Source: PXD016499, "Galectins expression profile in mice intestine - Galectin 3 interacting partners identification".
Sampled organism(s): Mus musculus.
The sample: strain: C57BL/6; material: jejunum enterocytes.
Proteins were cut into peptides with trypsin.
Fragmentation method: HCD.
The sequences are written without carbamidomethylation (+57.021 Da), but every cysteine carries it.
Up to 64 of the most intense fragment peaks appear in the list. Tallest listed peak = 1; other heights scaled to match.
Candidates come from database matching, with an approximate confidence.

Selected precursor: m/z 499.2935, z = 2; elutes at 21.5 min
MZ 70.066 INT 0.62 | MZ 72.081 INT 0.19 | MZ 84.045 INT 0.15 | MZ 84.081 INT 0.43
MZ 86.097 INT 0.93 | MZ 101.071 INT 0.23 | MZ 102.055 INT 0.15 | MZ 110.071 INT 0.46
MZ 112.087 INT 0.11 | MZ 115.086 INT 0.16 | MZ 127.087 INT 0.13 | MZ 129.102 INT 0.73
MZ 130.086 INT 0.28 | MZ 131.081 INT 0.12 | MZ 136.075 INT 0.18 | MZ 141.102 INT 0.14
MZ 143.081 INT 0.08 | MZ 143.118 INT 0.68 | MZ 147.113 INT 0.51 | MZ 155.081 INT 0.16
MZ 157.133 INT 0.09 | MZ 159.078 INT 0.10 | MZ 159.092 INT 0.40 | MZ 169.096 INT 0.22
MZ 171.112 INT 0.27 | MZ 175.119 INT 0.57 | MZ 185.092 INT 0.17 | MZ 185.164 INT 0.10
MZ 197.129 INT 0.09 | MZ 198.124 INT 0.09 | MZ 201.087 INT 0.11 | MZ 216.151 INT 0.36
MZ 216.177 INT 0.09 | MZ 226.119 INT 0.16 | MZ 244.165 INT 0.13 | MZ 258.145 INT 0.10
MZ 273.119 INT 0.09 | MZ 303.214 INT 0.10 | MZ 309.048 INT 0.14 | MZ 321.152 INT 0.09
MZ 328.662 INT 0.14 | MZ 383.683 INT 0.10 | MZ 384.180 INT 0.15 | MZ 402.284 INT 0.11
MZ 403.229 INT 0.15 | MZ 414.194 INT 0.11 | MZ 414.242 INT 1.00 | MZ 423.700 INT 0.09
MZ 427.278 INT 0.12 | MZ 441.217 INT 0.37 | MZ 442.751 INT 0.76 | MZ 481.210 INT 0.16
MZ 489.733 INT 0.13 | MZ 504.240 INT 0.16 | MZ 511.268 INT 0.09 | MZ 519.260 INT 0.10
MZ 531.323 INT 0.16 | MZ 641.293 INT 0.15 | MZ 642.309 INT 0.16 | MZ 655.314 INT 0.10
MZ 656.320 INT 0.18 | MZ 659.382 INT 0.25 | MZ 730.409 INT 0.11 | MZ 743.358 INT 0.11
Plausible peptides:
1. LGPAQEVRK - 0.99
Chemical formula: C43H76N14O13
Precursor mass error: +0.8 ppm
Share of listed intensity explained: 58%
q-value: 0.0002
Organism: Mus musculus
Observed mass: 996.572 Da
Stretches of unproven order: none
Matched peaks:
m/z 70.066: imm P
m/z 72.081: imm V
m/z 84.045: imm E-H2O
m/z 84.081: imm K-NH3
m/z 86.097: imm L/I
m/z 101.071: imm Q
m/z 102.055: imm E
m/z 112.087: imm R-NH3
m/z 127.087: int(GP-CO)
m/z 129.102: y1-H2O
m/z 130.086: y1-NH3
m/z 141.102: int(PA-CO)
m/z 143.118: a2
m/z 147.113: y1
m/z 155.081: int(GP)
m/z 169.096: int(PA)
m/z 171.112: b2
m/z 226.119: int(GPA)
m/z 303.214: y2
m/z 402.284: y3
m/z 414.242: y7++
m/z 442.751: y8++
m/z 531.323: y4
m/z 659.382: y5
m/z 730.409: y6